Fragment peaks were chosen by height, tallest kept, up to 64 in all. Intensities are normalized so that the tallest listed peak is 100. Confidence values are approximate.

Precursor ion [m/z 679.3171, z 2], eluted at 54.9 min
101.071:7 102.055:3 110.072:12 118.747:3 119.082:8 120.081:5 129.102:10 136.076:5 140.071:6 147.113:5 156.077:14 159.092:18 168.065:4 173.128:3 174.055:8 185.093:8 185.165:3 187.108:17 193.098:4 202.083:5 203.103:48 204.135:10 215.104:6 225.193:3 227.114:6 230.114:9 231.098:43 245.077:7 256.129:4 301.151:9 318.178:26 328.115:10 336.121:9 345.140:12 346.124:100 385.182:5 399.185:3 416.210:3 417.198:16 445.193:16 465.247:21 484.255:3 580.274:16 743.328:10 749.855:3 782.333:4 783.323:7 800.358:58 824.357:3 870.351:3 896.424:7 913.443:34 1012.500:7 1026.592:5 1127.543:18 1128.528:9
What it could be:
#1 TQ[Deamidated]DVIGYDFNGK	confident
Cleavages seen: 9 of 11
Organism: Plasmodium falciparum
Ions assigned: imm(F) (120.081), y1-H2O (129.102), imm(Y) (136.076), y1 (147.113), y2-NH3 (187.108), a2 (203.103), y2 (204.135), internal DV (215.104), b2 (231.098), internal Q[Deamidated]D (245.077), y3-NH3 (301.151), y3 (318.178), b3-H2O (328.115), internal GYD (336.121), b3 (346.124), a4 (417.198), b4 (445.193), y4 (465.247), y5 (580.274), y7 (800.358), y8-NH3 (896.424), y8 (913.443), y10 (1127.543)

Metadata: organism=Plasmodium falciparum 3D7. Sample conditions: material: schizonts (in human erythrocytes); extract: anti-HA immunoprecipitate, SDS-PAGE gel band; fraction: gel band C. Proteins were digested with trypsin. Instrument: Orbitrap Fusion Lumos; fragmentation: HCD.